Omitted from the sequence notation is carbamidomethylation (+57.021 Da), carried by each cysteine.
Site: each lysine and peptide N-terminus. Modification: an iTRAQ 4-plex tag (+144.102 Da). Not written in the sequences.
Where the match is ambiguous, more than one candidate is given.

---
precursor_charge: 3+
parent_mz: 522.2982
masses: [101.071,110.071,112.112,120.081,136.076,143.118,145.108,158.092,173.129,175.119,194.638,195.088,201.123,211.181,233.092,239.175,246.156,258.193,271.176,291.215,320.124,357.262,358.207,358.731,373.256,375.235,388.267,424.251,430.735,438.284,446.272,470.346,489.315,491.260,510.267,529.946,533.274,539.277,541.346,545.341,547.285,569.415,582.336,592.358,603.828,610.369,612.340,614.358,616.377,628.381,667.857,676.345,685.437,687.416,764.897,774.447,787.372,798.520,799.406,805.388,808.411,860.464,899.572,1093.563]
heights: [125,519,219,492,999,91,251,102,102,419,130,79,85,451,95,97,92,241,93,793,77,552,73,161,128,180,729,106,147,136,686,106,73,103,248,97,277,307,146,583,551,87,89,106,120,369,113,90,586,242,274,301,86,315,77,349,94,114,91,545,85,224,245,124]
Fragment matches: imm Y 136.076, y4 446.272, y6 616.377, y5 545.341, b2 357.262, y11-18(2+) 547.285, y1 175.119, b5-18 610.369, y8 774.447, y7 687.416, cleaved tag 145.108, b5 628.381, b1 258.193, b7-18 860.464, y3 375.235, b4 541.346, y11-18 1093.563, y1-17 158.092, SL-28 internal 173.129, y2-17 271.176, SL internal 201.123, y3-17 358.207
Proposed sequence: LVPSSYSAAVASLR [confident]
Share of listed intensity explained: 46% | Organism: Mus musculus

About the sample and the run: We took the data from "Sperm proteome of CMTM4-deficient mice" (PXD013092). The biological source of the sample is Mus musculus. Conditions of this sample: material: sperm; itraq mix: Cmtm4 knockout and wild type. Protease for the digest: trypsin. Data were collected on Q Exactive.